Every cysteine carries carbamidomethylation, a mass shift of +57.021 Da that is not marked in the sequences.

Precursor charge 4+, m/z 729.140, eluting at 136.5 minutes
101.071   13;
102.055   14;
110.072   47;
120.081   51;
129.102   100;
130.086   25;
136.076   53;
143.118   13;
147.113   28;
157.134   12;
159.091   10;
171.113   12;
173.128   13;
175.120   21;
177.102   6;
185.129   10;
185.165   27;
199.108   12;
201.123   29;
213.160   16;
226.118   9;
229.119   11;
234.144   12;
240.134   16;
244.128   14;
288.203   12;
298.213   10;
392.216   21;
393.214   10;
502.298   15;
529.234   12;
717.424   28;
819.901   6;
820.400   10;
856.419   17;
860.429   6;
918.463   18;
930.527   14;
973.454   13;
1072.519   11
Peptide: SGVEKDLDEVLQTHSVFVNVSKGQVAK [strong, 90%]
Modified residues: none
Chemical formula: C127H209N35O43
Calculated mass: 2912.5244 Da
Matched intensity: 56%
Bonds covered: 8 of 26
Protein match: Ribosome maturation protein SBDS (SBDS, Q9Y3A5)
Species: Homo sapiens
Peak assignments: 101.071 immonium Q; 102.055 immonium E; 110.072 immonium H; 120.081 immonium F; 129.102 y1-H2O; 130.086 y1-NH3; 147.113 y1; 201.123 y2-NH3; 226.118 b3-H2O; 244.128 b3; 502.298 y5; 717.424 y7; 819.901 b15^2; 820.400 b15^2 iso1; 860.429 b16-H2O^2; 930.527 y9; 973.454 b9; 1072.519 b10

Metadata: Organism(s): Homo sapiens. Proteome profiling of primary human endothelial cells and fibroblasts activated with interleukin 1-beta, fractionated into secreted, cytoplasmic and nuclear proteins and quantified label-free. This dataset holds the nuclear protein fraction of untreated (control) normal human dermal fibroblasts. Sample conditions: material: primary fibroblasts; treatment: untreated control; extract: nuclear protein fraction; method: LC-MS/MS Q Exactive, data-dependent, label-free. Digested with trypsin. Peptides were fragmented with HCD.